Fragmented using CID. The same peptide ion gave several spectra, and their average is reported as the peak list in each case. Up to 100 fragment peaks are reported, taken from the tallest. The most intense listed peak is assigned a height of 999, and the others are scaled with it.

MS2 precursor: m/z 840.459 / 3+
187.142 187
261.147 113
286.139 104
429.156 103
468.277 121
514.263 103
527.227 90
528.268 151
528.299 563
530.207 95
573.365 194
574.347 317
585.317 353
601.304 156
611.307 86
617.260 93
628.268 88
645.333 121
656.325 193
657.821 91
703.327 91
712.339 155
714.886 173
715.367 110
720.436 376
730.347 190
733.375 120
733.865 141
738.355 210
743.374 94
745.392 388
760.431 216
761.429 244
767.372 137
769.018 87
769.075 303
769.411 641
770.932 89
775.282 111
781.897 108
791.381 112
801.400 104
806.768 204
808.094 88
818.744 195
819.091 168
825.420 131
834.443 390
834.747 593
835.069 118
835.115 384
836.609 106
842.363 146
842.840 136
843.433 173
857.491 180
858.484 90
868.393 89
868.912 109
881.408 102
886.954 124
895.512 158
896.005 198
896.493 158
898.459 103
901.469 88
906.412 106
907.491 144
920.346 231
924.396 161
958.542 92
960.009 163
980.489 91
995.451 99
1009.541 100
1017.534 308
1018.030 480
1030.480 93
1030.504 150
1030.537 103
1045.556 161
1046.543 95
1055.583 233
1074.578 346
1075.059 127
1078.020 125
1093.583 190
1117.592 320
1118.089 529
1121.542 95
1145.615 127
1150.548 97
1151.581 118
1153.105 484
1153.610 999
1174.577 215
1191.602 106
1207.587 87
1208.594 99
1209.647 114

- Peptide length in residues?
  23 residues long.

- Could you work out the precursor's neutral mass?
  Neutral mass = 3 × (m/z − 1.00728) = 2518.355 Da.

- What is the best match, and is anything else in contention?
  1. TLASLDELHLSGLNPTHFLTALR | secure, 99%

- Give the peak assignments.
  a2 187.142
b5-H2O 468.277
y9++ 528.299
y5 573.365
y10++ 585.317
b6 601.304
b7-H2O 712.339
y6 720.436
b7 730.347
y20+++ 745.392
y14-H2O++ 761.429
y21+++ 769.075
y21+++ iso1 769.411
y22+++ 806.768
b8-H2O 825.420
precursor-H2O+++ 834.443
b8 843.433
y7 857.491
y7 iso1 858.484
y16++ 895.512
y16++ iso1 896.005
y16++ iso2 896.493
y8 958.542
y17++ 960.009
b9 980.489
y18++ 1017.534
y18++ iso1 1018.030
b19++ 1030.537
y9 1055.583
b10 1093.583
y20++ 1117.592
y20++ iso1 1118.089
y21++ 1153.105
y21++ iso1 1153.610
y22++ 1209.647